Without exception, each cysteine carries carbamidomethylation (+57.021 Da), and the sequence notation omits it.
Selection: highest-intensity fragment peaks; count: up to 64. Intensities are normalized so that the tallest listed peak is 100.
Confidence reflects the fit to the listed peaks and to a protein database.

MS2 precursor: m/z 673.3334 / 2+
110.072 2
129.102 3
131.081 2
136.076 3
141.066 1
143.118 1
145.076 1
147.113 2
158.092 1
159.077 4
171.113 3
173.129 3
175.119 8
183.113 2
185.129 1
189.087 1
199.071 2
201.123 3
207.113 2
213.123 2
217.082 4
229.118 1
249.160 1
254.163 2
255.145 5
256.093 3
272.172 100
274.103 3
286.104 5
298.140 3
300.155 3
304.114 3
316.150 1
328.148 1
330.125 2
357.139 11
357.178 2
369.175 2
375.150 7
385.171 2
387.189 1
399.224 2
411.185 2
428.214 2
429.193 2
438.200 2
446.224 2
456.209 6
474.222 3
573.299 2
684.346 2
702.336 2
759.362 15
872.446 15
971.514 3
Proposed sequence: ASDTVLGEVSDPR, probability 99%
Elemental formula: C55H92N16O23
Precursor error: +0.1 ppm
Explained intensity: 87%
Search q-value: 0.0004
Precursor neutral mass: 1344.652 Da
Residues whose order the peaks leave open: A1-S2, S10-D11
Ion assignments: y2 272.17; b9 872.45; y7 759.36; b4-H2O 357.14; y1 175.12; b4 375.15; b5-H2O 456.21; int SDT-H2O 286.10; y2-NH3 255.15; int DT 217.08; b2 159.08; int TV 201.12; int DTV-H2O 298.14; int TV-CO 173.13; int LGE 300.16; b3-H2O 256.09; int SDT 304.11; b5 474.22; y9 971.51; b3 274.10; int LG 171.11; y8-NH3^2 428.21; y5 573.30; a5 446.22; int DT-H2O 199.07; int TV-H2O 183.11; y2-H2O 254.16; a2 131.08; int VLGE 399.22; y6 702.34; int DTV 316.15; int EV 229.12; int LG-CO 143.12; b2-H2O 141.07; int DT-CO 189.09; y1-NH3 158.09

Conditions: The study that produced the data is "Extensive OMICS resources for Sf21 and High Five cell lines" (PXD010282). Species listed for the study: Spodoptera frugiperda and Trichoplusia ni. Digestion enzyme: trypsin. Fragment peaks have been charge-reduced to 1+ wherever their charge could be determined.